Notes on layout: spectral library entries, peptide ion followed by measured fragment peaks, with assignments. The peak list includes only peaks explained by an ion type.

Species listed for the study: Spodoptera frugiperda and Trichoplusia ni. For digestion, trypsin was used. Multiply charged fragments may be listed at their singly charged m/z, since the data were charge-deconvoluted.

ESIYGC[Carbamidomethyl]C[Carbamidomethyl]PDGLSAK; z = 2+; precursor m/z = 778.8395
#1 133.0426 Th, 36 imm. C(cam)
#2 136.0757 Th, 343 imm. Y
#3 147.1133 Th, 62 y1
#4 199.0713 Th, 228 b2-H2O
#5 217.0818 Th, 188 b2
#6 218.1507 Th, 60 y2
#7 305.1815 Th, 201 y3
#8 312.1550 Th, 321 b3-H2O
#9 330.1661 Th, 60 b3
#10 381.1252 Th, 47 YGC[Carbamidomethyl] internal
#11 475.2901 Th, 203 y5
#12 687.3694 Th, 528 y7
#13 847.4063 Th, 80 y8
#14 1007.4281 Th, 137 y9
#15 1064.4475 Th, 999 y10
#16 1227.5181 Th, 415 y11
Confidence: 99%

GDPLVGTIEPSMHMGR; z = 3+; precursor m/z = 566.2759
#1 183.1494 Th, 151 PL-CO internal
#2 187.1440 Th, 26 TI-CO internal
#3 211.1443 Th, 142 PL internal
#4 215.1411 Th, 28 TI internal
#5 240.1337 Th, 21 VGT-H2O internal
#6 243.1345 Th, 28 IE internal
#7 258.1447 Th, 26 VGT internal
#8 270.1086 Th, 70 b3
#9 310.2116 Th, 27 PLV internal
#10 355.1974 Th, 48 a4
#11 363.1824 Th, 34 y3
#12 383.1924 Th, 83 b4
#13 401.2037 Th, 30 GTIE internal
#14 482.2606 Th, 90 b5
#15 500.2372 Th, 53 y4
#16 599.2754 Th, 29 y11-H2O++
#17 631.2806 Th, 25 y5
#18 718.3134 Th, 65 y6
#19 815.3653 Th, 999 y7
#20 926.3951 Th, 111 y8-H2O
#21 944.4083 Th, 219 y8
#22 1057.5015 Th, 52 y9
#23 1215.5609 Th, 149 y11
#24 1296.6199 Th, 28 y12-H2O
#25 1314.6338 Th, 83 y12
#26 1524.7699 Th, 57 y14
Confidence: 99%

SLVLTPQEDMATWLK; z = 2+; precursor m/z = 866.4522
#1 147.1132 Th, 23 y1
#2 173.1287 Th, 142 a2
#3 185.1651 Th, 34 LV-CO internal
#4 201.1237 Th, 324 b2
#5 213.1601 Th, 60 LV internal
#6 215.1392 Th, 52 LT internal
#7 226.1185 Th, 43 PQ internal
#8 260.1973 Th, 27 y2
#9 282.1819 Th, 26 b3-H2O
#10 296.1981 Th, 23 VLT-H2O internal
#11 300.1922 Th, 313 b3
#12 314.2102 Th, 37 VLT internal
#13 355.1619 Th, 33 PQE internal
#14 413.2762 Th, 30 b4
#15 446.2771 Th, 28 y3
#16 470.1877 Th, 86 PQED internal
#17 496.3144 Th, 34 b5-H2O
#18 514.3265 Th, 28 b5
#19 547.3257 Th, 69 y4
#20 618.3601 Th, 48 y5
#21 672.2670 Th, 33 PQEDMA internal
#22 749.4040 Th, 47 y6
#23 864.4312 Th, 96 y7
#24 993.4753 Th, 88 y8
#25 1104.5002 Th, 37 y9-NH3
#26 1121.5260 Th, 59 y9
#27 1200.5741 Th, 26 y10-H2O
#28 1218.5829 Th, 999 y10
#29 1319.6292 Th, 268 y11
#30 1432.7054 Th, 116 y12
Confidence: 99%

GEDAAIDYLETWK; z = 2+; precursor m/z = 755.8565
#1 129.1025 Th, 114 y1-H2O
#2 147.1135 Th, 107 y1
#3 159.0765 Th, 254 a2
#4 187.0715 Th, 777 b2
#5 258.1088 Th, 95 DAA internal
#6 279.0996 Th, 102 DY internal
#7 302.0987 Th, 609 b3
#8 333.1923 Th, 270 y2
#9 345.1429 Th, 101 a4
#10 373.1352 Th, 130 b4
#11 434.2402 Th, 290 y3
#12 444.1736 Th, 167 b5
#13 563.2842 Th, 355 y4
#14 839.4352 Th, 149 y6
#15 954.4605 Th, 999 y7
#16 1067.5371 Th, 387 y8
#17 1192.5771 Th, 100 y10-NH3
Confidence: 99%

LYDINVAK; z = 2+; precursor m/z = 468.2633
#1 129.1026 Th, 26 y1-H2O
#2 130.0864 Th, 19 y1-NH3
#3 136.0760 Th, 596 imm. Y
#4 147.1131 Th, 45 y1
#5 186.1239 Th, 37 NV-CO internal
#6 200.1397 Th, 18 y2-H2O
#7 201.1236 Th, 48 y2-NH3
#8 214.1189 Th, 51 NV internal
#9 218.1503 Th, 124 y2
#10 228.1345 Th, 48 IN internal
#11 229.1185 Th, 55 DI internal
#12 249.1601 Th, 569 a2
#13 277.1552 Th, 70 b2
#14 279.0978 Th, 42 YD internal
#15 285.1561 Th, 32 NVA internal
#16 317.2186 Th, 102 y3
#17 327.2036 Th, 35 INV internal
#18 343.1616 Th, 369 DIN internal
#19 392.1823 Th, 79 b3
#20 398.2428 Th, 11 INVA internal
#21 414.2372 Th, 93 y4-NH3
#22 431.2620 Th, 164 y4
#23 442.2306 Th, 176 DINV internal
#24 506.2251 Th, 85 YDIN internal
#25 544.3466 Th, 225 y5
#26 642.3473 Th, 27 y6-NH3
#27 659.3734 Th, 999 y6
#28 822.4371 Th, 685 y7
Confidence: 99%